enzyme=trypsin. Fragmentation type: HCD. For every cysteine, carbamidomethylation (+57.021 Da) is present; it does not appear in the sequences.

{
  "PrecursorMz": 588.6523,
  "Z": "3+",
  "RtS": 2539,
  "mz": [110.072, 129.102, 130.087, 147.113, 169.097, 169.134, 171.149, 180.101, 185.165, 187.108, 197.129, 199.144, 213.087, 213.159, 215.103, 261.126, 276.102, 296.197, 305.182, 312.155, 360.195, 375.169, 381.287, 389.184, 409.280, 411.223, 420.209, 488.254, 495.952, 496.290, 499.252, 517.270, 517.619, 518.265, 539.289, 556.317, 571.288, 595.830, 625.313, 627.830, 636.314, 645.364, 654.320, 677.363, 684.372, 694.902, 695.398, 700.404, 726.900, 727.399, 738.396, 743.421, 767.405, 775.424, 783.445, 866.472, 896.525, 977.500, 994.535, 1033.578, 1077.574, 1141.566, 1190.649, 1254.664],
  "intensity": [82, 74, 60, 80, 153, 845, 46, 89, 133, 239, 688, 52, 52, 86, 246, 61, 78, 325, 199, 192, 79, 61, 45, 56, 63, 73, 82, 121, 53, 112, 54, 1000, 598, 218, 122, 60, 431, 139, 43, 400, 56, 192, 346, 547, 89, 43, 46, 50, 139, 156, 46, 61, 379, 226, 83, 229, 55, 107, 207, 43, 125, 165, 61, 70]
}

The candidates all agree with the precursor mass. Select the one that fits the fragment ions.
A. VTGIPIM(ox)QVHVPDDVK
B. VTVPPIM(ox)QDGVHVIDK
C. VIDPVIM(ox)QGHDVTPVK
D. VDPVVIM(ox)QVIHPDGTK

Answer: D (VDPVVIM(ox)QVIHPDGTK).

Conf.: 0.99
Labelled peaks:
mz,ion
147.113,y1 +K
305.182,y3 +GT
420.209,y4 +D
654.320,y6 +HP
767.405,y7 +I
866.472,y8 +V
994.535,y9 +Q
1141.566,y10 +M(ox)
571.288,y10²⁺
627.830,y11²⁺ +I
677.363,y12²⁺ +V
726.900,y13²⁺ +V
775.424,y14²⁺ +P
215.103,b2 +VD
312.155,b3 +P
411.223,b4 +V
129.102,y1-H2O
130.087,y1-NH3
499.252,y5-H2O
636.314,y6-H2O
977.500,y9-NH3
1077.574,y10-CH4SO
539.289,y10-CH4SO²⁺
1190.649,y11-CH4SO
595.830,y11-CH4SO²⁺
645.364,y12-CH4SO²⁺
694.902,y13-CH4SO²⁺
743.421,y14-CH4SO²⁺
187.108,a2
169.134,internal PV-CO
171.149,internal VV-CO
185.165,internal VI-CO
197.129,internal PV
199.144,internal VV
213.087,internal DP
213.159,internal VI
261.126,internal IM(ox)
276.102,internal M(ox)Q
296.197,internal PVV
360.195,internal VIM(ox)
375.169,internal M(ox)QV
389.184,internal IM(ox)Q
409.280,internal PVVI
488.254,internal VIM(ox)Q
556.317,internal PVVIM(ox)
684.372,internal PVVIM(ox)Q
110.072,immonium H
695.398,y13-CH4SO²⁺+i
727.399,y13²⁺+i